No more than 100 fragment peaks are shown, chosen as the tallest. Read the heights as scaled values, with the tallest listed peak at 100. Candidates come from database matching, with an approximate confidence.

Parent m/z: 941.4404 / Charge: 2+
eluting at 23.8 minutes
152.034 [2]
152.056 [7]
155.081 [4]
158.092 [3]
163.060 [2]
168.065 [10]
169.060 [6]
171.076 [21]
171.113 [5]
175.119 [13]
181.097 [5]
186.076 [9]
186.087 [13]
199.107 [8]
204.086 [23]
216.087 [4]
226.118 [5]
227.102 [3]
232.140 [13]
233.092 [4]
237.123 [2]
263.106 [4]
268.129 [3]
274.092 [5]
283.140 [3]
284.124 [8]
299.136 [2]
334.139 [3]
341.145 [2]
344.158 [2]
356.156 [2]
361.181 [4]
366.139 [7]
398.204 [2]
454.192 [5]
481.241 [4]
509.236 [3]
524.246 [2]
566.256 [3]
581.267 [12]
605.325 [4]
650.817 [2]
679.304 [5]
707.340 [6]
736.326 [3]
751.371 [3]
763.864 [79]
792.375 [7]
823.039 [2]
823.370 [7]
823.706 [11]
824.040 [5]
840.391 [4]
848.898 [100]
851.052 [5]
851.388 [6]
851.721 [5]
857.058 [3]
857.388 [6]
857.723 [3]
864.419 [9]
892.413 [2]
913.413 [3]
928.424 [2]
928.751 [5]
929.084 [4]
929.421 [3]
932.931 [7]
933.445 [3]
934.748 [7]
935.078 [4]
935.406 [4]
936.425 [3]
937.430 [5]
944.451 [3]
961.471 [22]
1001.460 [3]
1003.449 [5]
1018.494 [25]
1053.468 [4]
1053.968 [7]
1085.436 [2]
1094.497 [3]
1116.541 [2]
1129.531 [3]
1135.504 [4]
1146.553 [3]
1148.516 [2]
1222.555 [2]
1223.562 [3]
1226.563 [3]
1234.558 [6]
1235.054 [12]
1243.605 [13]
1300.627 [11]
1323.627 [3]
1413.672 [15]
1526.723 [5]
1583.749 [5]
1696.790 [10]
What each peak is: 175.12 [y1], 232.14 [y2], 361.18 [y3], 524.25 [y4], 581.27 [y5], 751.37 [y7], 864.42 [y8], 961.47 [y9], 481.24 [y9++], 1018.49 [y10], 1146.55 [y11], 1243.61 [y12], 1300.63 [y13], 650.82 [y13++], 1413.67 [y14], 707.34 [y14++], 1526.72 [y15], 763.86 [y15++], 1583.75 [y16], 792.38 [y16++], 1696.79 [y17], 848.90 [y17++], 186.09 [b2], 299.14 [b3], 356.16 [b4], 736.33 [b8], 344.16 [y3-NH3], 944.45 [y9-NH3], 1001.46 [y10-NH3], 1129.53 [y11-NH3], 840.39 [y17-NH3++], 169.06 [b2-NH3], 158.09 [a2], 932.93 [precursor-NH3++], 155.08 [internal-GP], 171.08 [internal-P[Oxidation]G], 171.11 [internal-GI], 199.11 [internal-P[Oxidation]P[Oxidation]-CO], 226.12 [internal-PQ], 227.10 [internal-P[Oxidation]P[Oxidation]], 268.13 [internal-P[Oxidation]GP], 283.14 [internal-GPQ], 284.12 [internal-P[Oxidation]GP[Oxidation]], 341.15 [internal-GP[Oxidation]P[Oxidation]G], 454.19 [internal-P[Oxidation]GP[Oxidation]P[Oxidation]G], 509.24 [internal-P[Oxidation]P[Oxidation]GPQ], 566.26 [internal-P[Oxidation]P[Oxidation]GPQG]
Peptide call: GQP[Oxidation]GP[Oxidation]P[Oxidation]GPQGPP[Oxidation]GIGYEGR, 0.90
Modifications: oxidation on P3, oxidation on P5, oxidation on P6 and oxidation on P12; Cleavages seen: 16 of 18; Precursor neutral mass: 1880.866 Da

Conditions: For digestion, trypsin was used. Peptide fragmentation: HCD.